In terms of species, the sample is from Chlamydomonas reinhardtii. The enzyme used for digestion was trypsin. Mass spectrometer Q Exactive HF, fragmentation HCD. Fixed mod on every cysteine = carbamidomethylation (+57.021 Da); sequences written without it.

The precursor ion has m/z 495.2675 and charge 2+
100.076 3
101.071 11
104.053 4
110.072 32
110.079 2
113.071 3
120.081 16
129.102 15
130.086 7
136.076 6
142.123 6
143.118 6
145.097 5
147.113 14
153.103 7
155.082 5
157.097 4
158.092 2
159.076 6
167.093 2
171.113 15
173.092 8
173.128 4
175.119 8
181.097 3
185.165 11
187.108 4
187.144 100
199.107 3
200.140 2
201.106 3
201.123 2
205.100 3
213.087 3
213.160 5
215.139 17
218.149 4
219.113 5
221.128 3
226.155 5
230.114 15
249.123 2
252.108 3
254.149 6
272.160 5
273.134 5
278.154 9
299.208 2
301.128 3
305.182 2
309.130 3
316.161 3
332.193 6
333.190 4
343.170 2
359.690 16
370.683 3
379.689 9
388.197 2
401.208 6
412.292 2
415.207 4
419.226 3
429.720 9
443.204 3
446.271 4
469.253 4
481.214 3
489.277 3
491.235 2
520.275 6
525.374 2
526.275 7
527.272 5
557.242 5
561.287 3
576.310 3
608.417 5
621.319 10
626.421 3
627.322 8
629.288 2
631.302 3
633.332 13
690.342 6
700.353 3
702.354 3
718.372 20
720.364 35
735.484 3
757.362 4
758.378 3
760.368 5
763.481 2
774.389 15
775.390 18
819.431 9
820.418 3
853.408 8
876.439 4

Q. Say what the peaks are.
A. 147.113 is y1 +K; 218.149 is y2 +A; 305.182 is y3 +S; 419.226 is y4 +N; 520.275 is y5 +T; 621.319 is y6 +T; 718.372 is y7 +P; 359.690 is y7²⁺; 876.439 is y9 +GT; 171.113 is b2 +LG; 272.160 is b3 +T; 129.102 is y1-H2O; 130.086 is y1-NH3; 200.140 is y2-H2O; 201.123 is y2-NH3; 429.720 is y9-H2O²⁺; 153.103 is b2-H2O; 254.149 is b3-H2O; 143.118 is a2

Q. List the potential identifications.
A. LGTPTTNSAK (confidence 99%)

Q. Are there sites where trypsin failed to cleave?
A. Count: 0.

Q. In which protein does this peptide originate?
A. Uncharacterized protein (CHLRE_11g467725v5, A8JEF5), residues 48 to 57.